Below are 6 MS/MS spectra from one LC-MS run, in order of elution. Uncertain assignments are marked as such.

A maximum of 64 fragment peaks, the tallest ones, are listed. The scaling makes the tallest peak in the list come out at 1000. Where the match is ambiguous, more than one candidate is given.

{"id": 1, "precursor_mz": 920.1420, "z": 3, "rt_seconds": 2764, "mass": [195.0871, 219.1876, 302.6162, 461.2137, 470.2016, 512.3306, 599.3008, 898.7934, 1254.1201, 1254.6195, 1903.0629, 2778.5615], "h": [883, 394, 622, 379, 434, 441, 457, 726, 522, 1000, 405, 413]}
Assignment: IHPPSSGKDVLVIC(+57.02)GPGNNGGDGLVAAR picked at isotope +1
Reliability: weak, 60%
Not ruled out: none
Assigned peaks:
  599.3008 y(13)++
  1254.1201 y(26)++
  1254.6195 y(14)

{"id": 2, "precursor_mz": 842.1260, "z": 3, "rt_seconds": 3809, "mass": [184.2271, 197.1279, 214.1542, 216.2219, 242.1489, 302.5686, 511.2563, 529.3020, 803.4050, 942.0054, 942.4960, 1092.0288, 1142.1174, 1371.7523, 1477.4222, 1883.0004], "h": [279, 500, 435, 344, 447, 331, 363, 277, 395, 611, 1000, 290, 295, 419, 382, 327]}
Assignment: QLTQGLPADEVLVLDKHFVGTSR picked at isotope +1
Reliability: weak, 60%
Not ruled out: none
Assigned peaks:
  214.1542 a(2)
  242.1489 b(2)
  511.2563 b(5)-NH3
  803.4050 y(7)
  942.0054 y(17)++
  1371.7523 y(12)
  1883.0004 y(17)

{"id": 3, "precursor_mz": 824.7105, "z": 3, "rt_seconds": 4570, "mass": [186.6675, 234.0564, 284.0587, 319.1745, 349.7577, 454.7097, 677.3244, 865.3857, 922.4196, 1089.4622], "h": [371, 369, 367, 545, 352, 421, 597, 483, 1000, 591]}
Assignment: SDDHVM(+15.99)QFLFAELGTSGSVDGSR picked at isotope +1
Reliability: weak, 60%
Not ruled out: none
Assigned peaks:
  319.1745 y(3)
  677.3244 y(7)
  865.3857 y(9)
  922.4196 y(10)
  1089.4622 b(9)

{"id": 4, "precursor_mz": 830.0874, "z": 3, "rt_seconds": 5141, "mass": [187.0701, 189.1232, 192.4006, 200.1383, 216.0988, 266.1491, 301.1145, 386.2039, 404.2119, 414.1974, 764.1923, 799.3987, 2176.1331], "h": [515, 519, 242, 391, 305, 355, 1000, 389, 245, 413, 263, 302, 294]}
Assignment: GENLPPAPIDGSVDKWFFISGAAV picked at isotope +1
Reliability: weak, 60%
Not ruled out: none
Assigned peaks:
  187.0701 b(2)
  189.1232 y(2)
  216.0988 internal-SGA
  266.1491 internal-PPA
  301.1145 b(3)
  386.2039 y(5)-H2O
  404.2119 y(5)
  414.1974 b(4)

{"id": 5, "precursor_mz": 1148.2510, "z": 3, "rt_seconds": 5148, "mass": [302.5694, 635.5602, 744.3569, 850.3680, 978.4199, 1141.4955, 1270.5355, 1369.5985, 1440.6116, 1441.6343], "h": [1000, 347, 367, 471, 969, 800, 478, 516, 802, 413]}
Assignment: ILGVHIIGPNAGEMIAEATLAVEYGASC(+57.02)EDIAR picked at isotope +2
Reliability: weak, 60%
Not ruled out: none
Assigned peaks:
  850.3680 y(7)
  978.4199 y(9)
  1141.4955 y(10)
  1270.5355 y(11)
  1369.5985 y(12)

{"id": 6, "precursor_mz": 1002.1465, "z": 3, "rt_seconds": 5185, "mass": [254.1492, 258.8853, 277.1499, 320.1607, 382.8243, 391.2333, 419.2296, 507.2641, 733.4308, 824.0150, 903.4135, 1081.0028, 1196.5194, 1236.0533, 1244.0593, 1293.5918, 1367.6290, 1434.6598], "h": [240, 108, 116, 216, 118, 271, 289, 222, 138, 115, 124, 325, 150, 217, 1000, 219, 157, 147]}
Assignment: VTAFVPNDGC(+57.02)LNFIDENDEVLLAGFGR and a sodium ion in place of a proton (+21.982 Da), position not fixed by the fragments
Reliability: weak, 40%
Not ruled out: none
Assigned peaks:
  254.1492 b(3)-H2O
  320.1607 internal-TAF
  391.2333 a(4)
  419.2296 b(4)
  507.2641 y(5)
  733.4308 y(7)
  1196.5194 b(11)
  1244.0593 y(22)++
  1293.5918 y(23)++
  1434.6598 y(13)

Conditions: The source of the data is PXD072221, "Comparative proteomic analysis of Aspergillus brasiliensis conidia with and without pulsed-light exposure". The specimen is from Aspergillus brasiliensis CBS 101740. Sample conditions: strain: CBS 101740; material: conidia; treatment: pulsed light; dose: 1.24 J/cm2. Proteolytic enzyme: trypsin. Instrument for these spectra: Q Exactive HF.